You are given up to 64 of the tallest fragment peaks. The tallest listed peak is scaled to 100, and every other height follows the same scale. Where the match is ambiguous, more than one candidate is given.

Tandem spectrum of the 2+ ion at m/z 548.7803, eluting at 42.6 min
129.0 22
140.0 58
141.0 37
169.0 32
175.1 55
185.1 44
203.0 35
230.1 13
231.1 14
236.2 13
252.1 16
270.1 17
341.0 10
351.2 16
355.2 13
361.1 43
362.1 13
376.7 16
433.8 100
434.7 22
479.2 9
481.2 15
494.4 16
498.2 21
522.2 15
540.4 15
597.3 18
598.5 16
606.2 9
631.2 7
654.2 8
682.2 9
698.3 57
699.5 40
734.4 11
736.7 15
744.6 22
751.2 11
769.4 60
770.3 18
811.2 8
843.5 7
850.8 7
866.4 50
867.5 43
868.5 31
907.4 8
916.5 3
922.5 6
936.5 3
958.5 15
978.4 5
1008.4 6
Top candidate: ETPATVHWR [almost certain, 99%]
Mods: none
Chemical formula: C49H73N15O14
Calculated monoisotopic mass: 1095.5461 Da
Backbone bonds with an ion: 7 of 8
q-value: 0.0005
From protein: Integrin beta-4 isoform X1 (itgb4, A0AC58G6C8)
Protein positions: 1139-1147
Organism: Danio rerio
Measured neutral mass: 1095.546 Da
Annotation: y1 175.1, a2 203.0, b2 231.1, y2 361.1, y2+i 362.1, y7^2 433.8, y3-NH3 481.2, y3 498.2, y4 597.3, y5 698.3, y6 769.4, y6+i 770.3, y7 866.4, b8 922.5

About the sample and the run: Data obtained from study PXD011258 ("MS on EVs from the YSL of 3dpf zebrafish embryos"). The sample was taken from Danio rerio. Enzyme used for proteolysis: trypsin. MS2 spectra: HCD, acquired on LTQ Orbitrap. Fragment masses are of low resolution, good to about 0.5 m/z.